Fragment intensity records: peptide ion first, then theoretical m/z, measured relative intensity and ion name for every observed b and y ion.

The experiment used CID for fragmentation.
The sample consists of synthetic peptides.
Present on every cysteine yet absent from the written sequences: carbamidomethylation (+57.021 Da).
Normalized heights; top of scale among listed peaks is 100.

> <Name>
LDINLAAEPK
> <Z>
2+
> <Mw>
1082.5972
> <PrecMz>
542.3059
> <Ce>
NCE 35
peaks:
229.118 / 24 = b2+, 244.166 / 39 = y2+, 258.145 / 3 = y5++
314.687 / 4 = y6++, 342.202 / 12 = b3+, 371.708 / 5 = y7++
373.208 / 31 = y3+, 428.250 / 42 = y8++, 444.245 / 40 = y4+
456.245 / 32 = b4+, 485.764 / 28 = y9++, 515.282 / 100 = y5+
569.329 / 34 = b5+, 628.366 / 41 = y6+, 640.366 / 24 = b6+
711.404 / 35 = b7+, 742.409 / 65 = y7+, 840.446 / 39 = b8+
855.493 / 67 = y8+, 937.499 / 9 = b9+, 970.520 / 11 = y9+
//

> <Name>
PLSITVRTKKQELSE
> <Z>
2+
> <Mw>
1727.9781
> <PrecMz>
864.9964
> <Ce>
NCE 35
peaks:
298.176 / 3 = b3+, 411.260 / 2 = b4+, 477.219 / 2 = y4+
481.761 / 3 = y8++, 498.814 / 3 = b9++, 562.861 / 2 = b10++
605.278 / 7 = y5+, 609.346 / 3 = y10++, 611.376 / 3 = b6+
626.890 / 11 = b11++, 659.870 / 1 = y11++, 691.412 / 26 = b12++
716.412 / 5 = y12++, 733.373 / 23 = y6+, 747.954 / 100 = b13++
759.928 / 13 = y13++, 767.477 / 14 = b7+, 791.470 / 38 = b14++
816.470 / 29 = y14++, 962.515 / 7 = y8+, 996.620 / 31 = b9+
1118.616 / 9 = y9+, 1124.715 / 40 = b10+, 1217.685 / 5 = y10+
1252.774 / 10 = b11+, 1318.733 / 9 = y11+, 1381.816 / 3 = b12+
1431.817 / 2 = y12+, 1518.849 / 2 = y13+
//

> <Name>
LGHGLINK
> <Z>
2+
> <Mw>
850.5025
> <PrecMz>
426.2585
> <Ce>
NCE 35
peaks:
147.113 / 5 = y1+, 171.113 / 2 = b2+, 244.166 / 2 = y4++
261.156 / 4 = y2+, 308.172 / 10 = b3+, 341.206 / 100 = y6++
365.193 / 2 = b4+, 369.716 / 20 = y7++, 374.240 / 4 = y3+
478.277 / 4 = b5+, 487.324 / 3 = y4+, 544.345 / 21 = y5+
591.361 / 7 = b6+, 681.404 / 3 = y6+, 705.404 / 6 = b7+
738.426 / 3 = y7+
//